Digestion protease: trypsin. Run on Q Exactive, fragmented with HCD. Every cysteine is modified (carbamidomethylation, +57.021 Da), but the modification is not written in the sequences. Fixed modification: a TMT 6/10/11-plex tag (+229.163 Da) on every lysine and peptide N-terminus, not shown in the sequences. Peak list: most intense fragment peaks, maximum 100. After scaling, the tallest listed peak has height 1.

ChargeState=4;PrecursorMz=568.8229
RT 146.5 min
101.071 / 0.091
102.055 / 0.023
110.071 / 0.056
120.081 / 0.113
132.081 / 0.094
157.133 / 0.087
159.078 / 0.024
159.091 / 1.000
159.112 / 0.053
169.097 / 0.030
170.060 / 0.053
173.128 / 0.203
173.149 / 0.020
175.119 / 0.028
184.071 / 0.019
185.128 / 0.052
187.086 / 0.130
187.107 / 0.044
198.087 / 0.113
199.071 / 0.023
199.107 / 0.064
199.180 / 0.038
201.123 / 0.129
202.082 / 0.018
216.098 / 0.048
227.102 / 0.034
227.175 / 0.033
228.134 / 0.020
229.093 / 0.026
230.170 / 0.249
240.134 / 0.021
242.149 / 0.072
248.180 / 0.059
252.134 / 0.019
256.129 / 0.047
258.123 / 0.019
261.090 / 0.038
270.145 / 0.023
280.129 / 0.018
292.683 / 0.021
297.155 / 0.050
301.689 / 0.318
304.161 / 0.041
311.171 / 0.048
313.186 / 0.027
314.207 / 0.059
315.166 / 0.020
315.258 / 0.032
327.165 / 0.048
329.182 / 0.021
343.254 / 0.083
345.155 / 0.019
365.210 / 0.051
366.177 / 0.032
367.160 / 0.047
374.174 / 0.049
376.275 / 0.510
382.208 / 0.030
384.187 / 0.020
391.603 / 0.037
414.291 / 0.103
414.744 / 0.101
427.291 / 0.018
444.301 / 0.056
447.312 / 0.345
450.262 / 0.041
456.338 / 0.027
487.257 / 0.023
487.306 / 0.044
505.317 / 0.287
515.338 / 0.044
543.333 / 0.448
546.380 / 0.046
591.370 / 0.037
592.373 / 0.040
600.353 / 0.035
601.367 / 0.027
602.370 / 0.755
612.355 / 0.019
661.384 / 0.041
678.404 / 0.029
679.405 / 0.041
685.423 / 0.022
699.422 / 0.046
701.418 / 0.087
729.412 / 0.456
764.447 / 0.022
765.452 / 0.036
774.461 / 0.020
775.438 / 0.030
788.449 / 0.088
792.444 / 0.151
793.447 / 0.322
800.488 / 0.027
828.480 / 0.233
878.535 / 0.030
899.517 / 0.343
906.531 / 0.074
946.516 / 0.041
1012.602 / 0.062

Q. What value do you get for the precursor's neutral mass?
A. It comes to 2271.262 Da, via (m/z − 1.00728) × 4.

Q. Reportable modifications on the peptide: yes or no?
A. None to report.

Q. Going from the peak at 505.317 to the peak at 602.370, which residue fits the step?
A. It works out to 97.053, which fits proline (P) (residue mass 97.053).

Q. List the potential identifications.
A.
  LAEWVAIQSVSAWPEK (prob. 99%)

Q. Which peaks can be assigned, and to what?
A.
101.071,Imm-Q
102.055,Imm-E
157.133,int(AI-CO)
159.078,int(SA)
159.091,Imm-W
159.112,int(SV-CO)
169.097,int(SV-H2O)
185.128,int(AI)
187.107,int(SV)
198.087,int(QS-H2O)
199.107,int(PE-CO)
216.098,int(QS)
227.102,int(PE)
230.170,tag ion
242.149,int(IQ)
258.123,int(AW)
292.683,y3-H2O^2
297.155,int(QSV-H2O)
301.689,y3^2
311.171,int(IQS-H2O)
313.186,int(AIQ)
315.166,int(QSV)
315.258,a1
329.182,int(IQS)
343.254,b1
345.155,int(SAW)
376.275,y1
414.291,b2
487.306,y2-H2O
505.317,y2
515.338,a3
543.333,b3
602.370,y3
701.418,a4
729.412,b4
788.449,y4
800.488,a5
828.480,b5
899.517,b6
946.516,y6
1012.602,b7